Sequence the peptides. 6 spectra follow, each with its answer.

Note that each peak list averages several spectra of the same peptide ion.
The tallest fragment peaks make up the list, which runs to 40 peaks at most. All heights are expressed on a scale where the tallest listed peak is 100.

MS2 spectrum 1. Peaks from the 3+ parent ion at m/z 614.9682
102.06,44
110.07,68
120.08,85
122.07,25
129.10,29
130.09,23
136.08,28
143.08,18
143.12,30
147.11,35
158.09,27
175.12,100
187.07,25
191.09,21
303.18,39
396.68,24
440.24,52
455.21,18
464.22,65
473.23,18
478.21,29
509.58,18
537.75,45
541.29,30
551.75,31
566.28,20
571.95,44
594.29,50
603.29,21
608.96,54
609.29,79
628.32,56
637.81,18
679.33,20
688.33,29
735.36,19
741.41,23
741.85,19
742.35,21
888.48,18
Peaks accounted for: 110.07 [Imm-H] | 120.08 [Imm-F] | 136.08 [Imm-Y] | 158.09 [y1-NH3] | 175.12 [y1] | 303.18 [y3] | 440.24 [y4] | 541.29 [y5] | 608.96 [precursor-H2O+++] | 609.29 [precursor-NH3+++] | 628.32 [y6] | 741.41 [y7] | 888.48 [y8]
Candidate: EGLNVLQYFISTHGAR plus a potassium ion in place of a proton (+37.956 Da), site not determined, probability 90%

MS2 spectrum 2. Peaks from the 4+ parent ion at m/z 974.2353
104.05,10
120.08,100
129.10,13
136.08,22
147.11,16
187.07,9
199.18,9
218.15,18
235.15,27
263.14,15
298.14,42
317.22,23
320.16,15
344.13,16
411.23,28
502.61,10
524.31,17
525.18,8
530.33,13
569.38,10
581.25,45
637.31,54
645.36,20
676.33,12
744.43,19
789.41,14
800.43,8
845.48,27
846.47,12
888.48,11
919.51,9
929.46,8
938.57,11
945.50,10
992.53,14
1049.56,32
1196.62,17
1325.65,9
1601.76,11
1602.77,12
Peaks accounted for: 104.05 [Imm-M] | 120.08 [Imm-F] | 129.10 [y1-H2O] | 136.08 [Imm-Y] | 147.11 [y1] | 187.07 [internal GE] | 218.15 [y2] | 235.15 [a2] | 263.14 [b2] | 298.14 [internal PAE] | 317.22 [y3] | 320.16 [b3] | 411.23 [internal PAEL] | 524.31 [internal PAELL] | 530.33 [y5] | 645.36 [y6] | 676.33 [b7] | 744.43 [y7] | 789.41 [b8] | 845.48 [y8] | 888.48 [b9] | 945.50 [b10] | 992.53 [y9] | 1049.56 [y10] | 1196.62 [y11] | 1325.65 [y12] | 1601.76 [y14] | 1602.77 [y14 isotope]
Candidate: YVGLN(+0.98)GAIVGMTTFGESAPAELLFEEFGFTVDNVVAK, probability 99%
Elemental formula: C179H269N39O56S

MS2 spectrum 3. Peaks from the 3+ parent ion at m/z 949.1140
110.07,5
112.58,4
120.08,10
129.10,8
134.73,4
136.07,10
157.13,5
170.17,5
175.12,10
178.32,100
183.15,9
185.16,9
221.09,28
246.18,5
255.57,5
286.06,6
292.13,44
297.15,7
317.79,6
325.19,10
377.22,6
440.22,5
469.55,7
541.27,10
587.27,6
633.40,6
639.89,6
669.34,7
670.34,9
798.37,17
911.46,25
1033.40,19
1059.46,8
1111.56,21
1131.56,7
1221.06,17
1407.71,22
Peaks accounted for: 110.07 [Imm-H] | 120.08 [Imm-F] | 136.07 [Imm-Y] | 175.12 [y1] | 221.09 [b2] | 292.13 [b3] | 297.15 [internal PAQ] | 440.22 [y4] | 541.27 [y5] | 669.34 [y6] | 798.37 [y7] | 911.46 [y8] | 1111.56 [y10] | 1221.06 [y22++] | 1407.71 [y13]
Candidate: YGAIPIN(+0.98)FDEDSDPAQSIIEQTAGHR, probability 90%
Elemental formula: C123H185N33O45

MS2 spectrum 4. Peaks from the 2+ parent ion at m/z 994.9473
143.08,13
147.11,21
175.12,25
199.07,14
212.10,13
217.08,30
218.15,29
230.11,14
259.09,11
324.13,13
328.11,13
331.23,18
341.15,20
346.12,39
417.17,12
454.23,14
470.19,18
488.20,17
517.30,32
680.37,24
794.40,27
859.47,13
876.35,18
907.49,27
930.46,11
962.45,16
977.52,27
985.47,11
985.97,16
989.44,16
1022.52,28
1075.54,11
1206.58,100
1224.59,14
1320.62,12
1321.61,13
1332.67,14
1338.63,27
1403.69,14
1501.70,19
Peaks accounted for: 143.08 [b2] | 147.11 [y1] | 199.07 [internal SE-H2O] | 212.10 [b3-H2O] | 217.08 [internal SE] | 218.15 [y2] | 230.11 [b3] | 259.09 [internal EE] | 328.11 [internal SEE-H2O] | 331.23 [y3] | 341.15 [b4-H2O] | 346.12 [internal SEE] | 417.17 [internal ASEE] | 470.19 [b5-H2O] | 488.20 [b5] | 517.30 [y5] | 680.37 [y6] | 794.40 [y7] | 907.49 [y8] | 1022.52 [y9] | 1206.58 [y10-H2O] | 1224.59 [y10] | 1320.62 [y11-H2O] | 1321.61 [y11-NH3] | 1338.63 [y11] | 1501.70 [y12]
Candidate: AASEEYNW(+15.99)DLNYGEIAK, probability 99%
Elemental formula: C88H125N21O32

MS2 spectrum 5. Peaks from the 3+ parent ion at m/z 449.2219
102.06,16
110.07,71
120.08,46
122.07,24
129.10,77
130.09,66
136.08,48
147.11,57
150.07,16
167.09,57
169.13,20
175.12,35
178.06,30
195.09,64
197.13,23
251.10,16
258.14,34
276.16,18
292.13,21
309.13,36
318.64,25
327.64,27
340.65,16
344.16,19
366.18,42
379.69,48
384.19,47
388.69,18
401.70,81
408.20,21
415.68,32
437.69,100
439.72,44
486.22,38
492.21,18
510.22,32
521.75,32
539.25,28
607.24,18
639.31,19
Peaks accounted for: 102.06 [Imm-E] | 110.07 [Imm-H] | 129.10 [y1-H2O] | 130.09 [y1-NH3] | 147.11 [y1] | 167.09 [a2] | 169.13 [internal PV-CO] | 195.09 [b2] | 197.13 [internal PV] | 258.14 [y2-H2O] | 276.16 [y2] | 309.13 [b3] | 408.20 [b4] | 437.69 [b8++] | 486.22 [b9++] | 607.24 [y5-H2O]
Candidate: GHNVTVIDPVEK, carrying a potassium ion in place of a proton (+37.956 Da) at an undetermined site, probability 99%

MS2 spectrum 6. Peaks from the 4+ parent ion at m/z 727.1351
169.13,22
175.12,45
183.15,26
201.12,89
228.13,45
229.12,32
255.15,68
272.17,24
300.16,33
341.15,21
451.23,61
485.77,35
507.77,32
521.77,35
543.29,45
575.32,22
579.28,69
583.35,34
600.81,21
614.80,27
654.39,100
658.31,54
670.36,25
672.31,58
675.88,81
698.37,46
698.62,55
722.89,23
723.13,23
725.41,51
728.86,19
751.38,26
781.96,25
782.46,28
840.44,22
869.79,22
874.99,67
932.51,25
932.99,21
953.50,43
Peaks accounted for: 175.12 [y1] | 228.13 [internal VGA] | 255.15 [y2-NH3] | 272.17 [y2] | 300.16 [internal GEL] | 583.35 [y5] | 654.39 [y6] | 675.88 [y13++] | 722.89 [precursor-NH3++++] | 723.13 [precursor-NH3++++ isotope] | 725.41 [y14++] | 781.96 [y15++] | 782.46 [y15++ isotope] | 874.99 [y17++] | 932.51 [y18++] | 953.50 [y9]
Candidate: DLAANPIPVLDGELVGALRPSDAPLTPR plus a potassium ion in place of a proton (+37.956 Da), site not determined, probability 90%

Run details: In terms of species, the sample is from Escherichia coli. The fragments were produced by HCD.